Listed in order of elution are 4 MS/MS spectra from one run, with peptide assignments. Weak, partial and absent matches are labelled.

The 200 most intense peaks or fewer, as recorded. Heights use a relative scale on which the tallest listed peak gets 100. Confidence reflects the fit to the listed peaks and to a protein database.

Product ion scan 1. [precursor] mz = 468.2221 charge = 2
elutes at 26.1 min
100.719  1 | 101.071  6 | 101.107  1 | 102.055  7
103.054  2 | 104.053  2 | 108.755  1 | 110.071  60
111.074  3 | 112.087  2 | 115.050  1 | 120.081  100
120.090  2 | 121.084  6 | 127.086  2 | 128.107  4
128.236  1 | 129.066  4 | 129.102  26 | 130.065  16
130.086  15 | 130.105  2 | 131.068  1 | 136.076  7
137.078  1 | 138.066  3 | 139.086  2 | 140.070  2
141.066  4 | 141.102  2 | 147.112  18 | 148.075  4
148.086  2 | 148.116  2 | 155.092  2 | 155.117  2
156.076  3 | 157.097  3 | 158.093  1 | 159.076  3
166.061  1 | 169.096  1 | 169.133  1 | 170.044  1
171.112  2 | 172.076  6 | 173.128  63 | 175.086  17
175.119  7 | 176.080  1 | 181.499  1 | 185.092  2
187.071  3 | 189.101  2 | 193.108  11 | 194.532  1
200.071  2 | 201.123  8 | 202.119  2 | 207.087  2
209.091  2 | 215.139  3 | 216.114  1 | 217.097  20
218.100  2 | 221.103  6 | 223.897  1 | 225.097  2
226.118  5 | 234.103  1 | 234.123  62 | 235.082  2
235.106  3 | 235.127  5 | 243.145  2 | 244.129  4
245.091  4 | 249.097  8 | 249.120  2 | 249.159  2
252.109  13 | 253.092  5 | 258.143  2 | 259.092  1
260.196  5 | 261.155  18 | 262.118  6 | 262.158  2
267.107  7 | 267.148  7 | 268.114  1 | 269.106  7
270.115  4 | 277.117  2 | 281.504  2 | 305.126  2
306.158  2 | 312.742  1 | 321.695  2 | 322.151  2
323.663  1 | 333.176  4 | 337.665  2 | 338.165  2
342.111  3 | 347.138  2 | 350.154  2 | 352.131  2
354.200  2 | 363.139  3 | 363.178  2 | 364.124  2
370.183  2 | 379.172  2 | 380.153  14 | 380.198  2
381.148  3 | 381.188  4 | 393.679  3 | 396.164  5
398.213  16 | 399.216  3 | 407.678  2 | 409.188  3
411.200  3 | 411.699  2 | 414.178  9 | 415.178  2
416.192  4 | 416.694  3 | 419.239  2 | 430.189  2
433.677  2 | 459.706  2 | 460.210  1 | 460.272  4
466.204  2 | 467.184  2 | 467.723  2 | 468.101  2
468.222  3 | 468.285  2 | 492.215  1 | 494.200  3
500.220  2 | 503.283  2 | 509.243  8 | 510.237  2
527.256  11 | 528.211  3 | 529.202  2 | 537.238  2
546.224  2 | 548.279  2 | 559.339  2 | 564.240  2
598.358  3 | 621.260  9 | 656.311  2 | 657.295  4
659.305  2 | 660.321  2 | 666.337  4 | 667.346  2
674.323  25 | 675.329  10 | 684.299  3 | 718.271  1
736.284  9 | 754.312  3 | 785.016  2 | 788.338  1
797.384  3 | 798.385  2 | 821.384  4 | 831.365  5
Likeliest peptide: HMYGLGEK isolated at M+1 85% or something unlisted 15%
Chemical formula: C41H63N11O12S | Bond coverage: 5 of 7 | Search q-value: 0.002 | Precursor neutral mass: 934.430 Da (M+1 peak)
Peak assignments:
110.071 → imm H
129.102 → y1-H2O
147.112 → y1
130.086 → y1-NH3
102.055 → imm E
136.076 → imm Y
269.106 → b2
666.337 → y6
333.176 → y3
468.222 → precursor^2+ 13C
797.384 → y7
111.074 → imm H 13C
258.143 → y2-H2O
798.385 → y7 13C
148.116 → y1 13C
503.283 → y5
667.346 → y6 13C
130.105 → y1-H2O 13C
104.053 → imm M
467.723 → precursor^2+
788.338 → b7
101.107 → imm K
137.078 → imm Y 13C

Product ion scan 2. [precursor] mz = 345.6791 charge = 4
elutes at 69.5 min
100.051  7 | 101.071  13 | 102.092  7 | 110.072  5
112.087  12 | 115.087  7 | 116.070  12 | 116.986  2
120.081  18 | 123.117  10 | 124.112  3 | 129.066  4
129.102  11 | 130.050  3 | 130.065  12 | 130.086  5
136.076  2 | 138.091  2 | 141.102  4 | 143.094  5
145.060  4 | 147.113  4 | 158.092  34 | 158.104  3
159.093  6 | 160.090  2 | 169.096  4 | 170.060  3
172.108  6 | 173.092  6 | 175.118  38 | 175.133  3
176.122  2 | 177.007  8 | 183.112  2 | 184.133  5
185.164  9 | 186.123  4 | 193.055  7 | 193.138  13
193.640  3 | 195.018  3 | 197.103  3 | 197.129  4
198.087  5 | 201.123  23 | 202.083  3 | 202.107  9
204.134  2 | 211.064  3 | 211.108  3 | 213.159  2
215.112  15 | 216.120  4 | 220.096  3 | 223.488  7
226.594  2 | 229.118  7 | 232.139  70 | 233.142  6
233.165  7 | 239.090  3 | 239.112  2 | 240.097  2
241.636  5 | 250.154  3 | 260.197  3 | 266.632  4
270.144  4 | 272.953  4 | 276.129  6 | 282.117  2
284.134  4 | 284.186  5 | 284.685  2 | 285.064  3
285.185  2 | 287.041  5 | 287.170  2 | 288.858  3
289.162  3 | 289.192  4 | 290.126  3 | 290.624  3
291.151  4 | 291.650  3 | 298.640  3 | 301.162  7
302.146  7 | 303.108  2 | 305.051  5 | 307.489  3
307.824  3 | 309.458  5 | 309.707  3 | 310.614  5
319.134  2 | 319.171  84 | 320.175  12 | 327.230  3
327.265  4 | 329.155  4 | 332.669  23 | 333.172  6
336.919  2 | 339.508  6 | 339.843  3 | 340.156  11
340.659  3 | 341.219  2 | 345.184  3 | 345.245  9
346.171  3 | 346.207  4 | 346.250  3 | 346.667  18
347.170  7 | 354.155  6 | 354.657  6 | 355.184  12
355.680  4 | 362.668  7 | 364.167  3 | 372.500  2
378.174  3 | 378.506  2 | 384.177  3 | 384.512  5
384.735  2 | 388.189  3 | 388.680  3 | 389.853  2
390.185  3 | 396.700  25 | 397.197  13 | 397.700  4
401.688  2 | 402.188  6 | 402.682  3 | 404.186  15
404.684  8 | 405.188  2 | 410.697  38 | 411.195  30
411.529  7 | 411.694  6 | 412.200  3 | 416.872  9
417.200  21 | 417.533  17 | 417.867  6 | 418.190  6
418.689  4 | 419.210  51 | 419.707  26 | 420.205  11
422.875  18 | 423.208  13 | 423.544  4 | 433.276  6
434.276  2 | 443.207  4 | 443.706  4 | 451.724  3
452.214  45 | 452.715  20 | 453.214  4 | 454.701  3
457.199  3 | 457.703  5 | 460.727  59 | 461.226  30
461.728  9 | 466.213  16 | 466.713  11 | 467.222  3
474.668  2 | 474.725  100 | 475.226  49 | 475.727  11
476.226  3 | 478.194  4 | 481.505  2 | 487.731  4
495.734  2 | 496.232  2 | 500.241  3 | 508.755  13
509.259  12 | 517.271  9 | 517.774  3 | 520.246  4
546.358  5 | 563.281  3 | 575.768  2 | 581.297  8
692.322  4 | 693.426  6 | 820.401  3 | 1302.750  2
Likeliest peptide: LVQLAEQQLSGR, carrying a calcium ion in place of two protons (+37.947 Da) at an undetermined site 40% or something unlisted 60%
Precursor neutral mass: 1378.687 Da
Peak assignments:
319.171 → y3
232.139 → y2
175.118 → y1
158.092 → y1-NH3
215.112 → y2-NH3
101.071 → imm Q
112.087 → imm R-NH3
320.175 → y3 13C
185.164 → a2
302.146 → y3-NH3
301.162 → y3-H2O
233.142 → y2 13C
159.093 → y1-NH3 13C
520.246 → y9^2+
692.322 → b6
454.701 → y8-H2O^2+
213.159 → b2
176.122 → y1 13C
341.219 → b3
160.090 → y3^2+

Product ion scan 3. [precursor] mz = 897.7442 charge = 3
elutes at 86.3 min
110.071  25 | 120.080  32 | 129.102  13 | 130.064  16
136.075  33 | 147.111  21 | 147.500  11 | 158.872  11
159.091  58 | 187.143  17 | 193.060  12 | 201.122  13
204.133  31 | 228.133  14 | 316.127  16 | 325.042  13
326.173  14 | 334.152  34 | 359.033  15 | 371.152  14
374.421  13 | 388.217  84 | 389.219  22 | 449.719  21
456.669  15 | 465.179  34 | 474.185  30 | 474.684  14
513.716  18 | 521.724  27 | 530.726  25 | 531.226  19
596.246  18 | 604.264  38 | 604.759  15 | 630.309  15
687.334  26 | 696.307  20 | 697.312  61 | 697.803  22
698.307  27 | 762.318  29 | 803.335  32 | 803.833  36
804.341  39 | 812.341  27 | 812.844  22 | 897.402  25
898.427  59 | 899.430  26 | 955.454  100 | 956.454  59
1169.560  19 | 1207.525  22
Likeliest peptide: NN[+0.9840]GGGHANHSLFWETIGPNGGGQPSGK 70% or N[+0.9840]NGGGHANHSLFWETIGPNGGGQPSGK 10% or NNGGGHAN[+0.9840]HSLFWETIGPNGGGQPSGK 5%
Localization is not certain.
Precursor neutral mass: 2690.211 Da
Peak assignments (best match):
955.454 → y11
388.217 → y4
697.312 → b13^2+
956.454 → y11 13C
159.091 → imm W
804.341 → b15-NH3^2+ 13C
604.264 → b12^2+
803.833 → b15-NH3^2+
465.179 → b10-H2O^2+
334.152 → int. FW
120.080 → imm F
803.335 → b15-H2O^2+
204.133 → y2
474.185 → b10^2+
521.724 → b11-H2O^2+
812.341 → b15^2+
687.334 → y8
530.726 → b11^2+
110.071 → imm H
389.219 → y4 13C
812.844 → b15^2+ 13C
1207.525 → b12
449.719 → y10^2+
147.111 → y1
531.226 → b11^2+ 13C
1169.560 → y13
316.127 → int. WE
630.309 → y7
474.684 → b10^2+ 13C
129.102 → y1-H2O
201.122 → int. SL

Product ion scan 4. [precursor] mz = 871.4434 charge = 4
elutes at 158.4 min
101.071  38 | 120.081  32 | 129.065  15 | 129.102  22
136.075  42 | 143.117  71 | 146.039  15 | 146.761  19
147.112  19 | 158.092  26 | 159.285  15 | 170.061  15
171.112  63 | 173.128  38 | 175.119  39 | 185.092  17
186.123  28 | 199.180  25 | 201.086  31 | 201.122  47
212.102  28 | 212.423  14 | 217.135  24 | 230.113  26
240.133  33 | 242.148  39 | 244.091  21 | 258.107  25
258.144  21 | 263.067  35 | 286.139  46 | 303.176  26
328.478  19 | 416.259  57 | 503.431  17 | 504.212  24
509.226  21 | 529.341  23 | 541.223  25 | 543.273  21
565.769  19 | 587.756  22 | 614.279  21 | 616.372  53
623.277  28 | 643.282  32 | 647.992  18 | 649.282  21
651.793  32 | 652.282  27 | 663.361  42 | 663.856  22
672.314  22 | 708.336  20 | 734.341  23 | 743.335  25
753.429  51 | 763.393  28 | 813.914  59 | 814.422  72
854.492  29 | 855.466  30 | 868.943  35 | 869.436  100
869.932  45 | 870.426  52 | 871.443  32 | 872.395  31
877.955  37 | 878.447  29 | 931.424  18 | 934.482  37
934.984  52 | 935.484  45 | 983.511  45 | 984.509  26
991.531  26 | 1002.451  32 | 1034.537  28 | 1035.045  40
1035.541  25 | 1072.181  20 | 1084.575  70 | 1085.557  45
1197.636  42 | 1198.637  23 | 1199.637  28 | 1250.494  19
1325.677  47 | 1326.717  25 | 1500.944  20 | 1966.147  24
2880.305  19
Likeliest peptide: GLDM[+15.9949]AQK[+57.0215]NAQDGISLIQTAEGALTETHSILQR 70% or something unlisted 30%
Precursor neutral mass: 3481.744 Da
Peak assignments:
869.436 → y16-NH3^2+
814.422 → y15^2+ 13C
143.117 → a2
1084.575 → y9
171.112 → b2
813.914 → y15^2+
416.259 → y3
616.372 → y5
934.984 → y17^2+ 13C
870.426 → y16-NH3^2+ 13C2
753.429 → y6
201.122 → int. IS
286.139 → b3
935.484 → y17^2+ 13C2
983.511 → y8
869.932 → y16-NH3^2+ 13C
663.361 → y12^2+
1197.636 → y10
1035.045 → y19^2+ 13C
175.119 → y1
242.148 → int. IQ
173.128 → int. IS-CO
101.071 → imm Q
934.482 → y17^2+
877.955 → y16^2+
868.943 → y16-H2O^2+
263.067 → int. DM[+15.9949]
1002.451 → b9
651.793 → b12^2+
643.282 → b12-NH3^2+
871.443 → precursor^4+
201.086 → int. AE
854.492 → y7
1034.537 → y19^2+
763.393 → y14^2+
623.277 → b11^2+
212.102 → int. QT-H2O
1199.637 → y10 13C2
230.113 → int. QT
303.176 → y2
984.509 → y8 13C
158.092 → y1-NH3
258.107 → int. AEG
743.335 → b14-NH3^2+
1035.541 → y19^2+ 13C2
504.212 → b5
529.341 → y4
1198.637 → y10 13C
258.144 → a3
614.279 → b11-H2O^2+
244.091 → int. QD
708.336 → b13^2+
565.769 → b10^2+
931.424 → b8
129.065 → int. GA

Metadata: enzyme=trypsin. Instrument used: Q Exactive. Fragmentation used: HCD.